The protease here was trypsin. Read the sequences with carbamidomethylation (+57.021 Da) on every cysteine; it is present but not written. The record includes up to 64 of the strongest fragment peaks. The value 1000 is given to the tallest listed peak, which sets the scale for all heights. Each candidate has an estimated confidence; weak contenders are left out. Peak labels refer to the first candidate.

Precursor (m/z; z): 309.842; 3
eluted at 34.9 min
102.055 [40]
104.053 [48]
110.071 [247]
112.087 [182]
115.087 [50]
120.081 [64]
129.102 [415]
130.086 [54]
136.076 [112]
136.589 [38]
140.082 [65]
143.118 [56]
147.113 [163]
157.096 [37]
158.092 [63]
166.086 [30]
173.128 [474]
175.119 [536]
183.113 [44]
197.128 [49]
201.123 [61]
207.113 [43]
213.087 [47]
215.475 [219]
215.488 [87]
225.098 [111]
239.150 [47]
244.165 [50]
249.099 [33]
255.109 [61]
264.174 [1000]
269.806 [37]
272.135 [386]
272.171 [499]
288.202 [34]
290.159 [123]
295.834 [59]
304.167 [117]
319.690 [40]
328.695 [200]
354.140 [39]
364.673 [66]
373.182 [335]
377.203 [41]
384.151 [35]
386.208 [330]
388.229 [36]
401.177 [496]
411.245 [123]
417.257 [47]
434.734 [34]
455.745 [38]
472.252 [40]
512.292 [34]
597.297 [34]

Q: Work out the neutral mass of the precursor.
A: Taking the proton mass 1.00728 off the m/z and then multiplying by 3 gives 926.504 Da.

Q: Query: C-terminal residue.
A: That is arginine (R).

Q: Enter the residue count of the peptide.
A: It has 7 residues.

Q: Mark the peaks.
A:
175.12: y1 +R
272.17: y2 +P
136.59: y2^2
264.17: y4^2 +VR
328.70: y5^2 +E
386.21: y6^2 +D
272.14: b2 +RD
401.18: b3 +E
377.20: b6^2 +VRP
158.09: y1-17
411.25: y3-17
319.69: y5-18^2
255.11: b2-17
384.15: b3-17
373.18: a3
304.17: p-17^3
102.06: imm. E
112.09: imm. R-17

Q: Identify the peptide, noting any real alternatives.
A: RDEVRPR - 0.98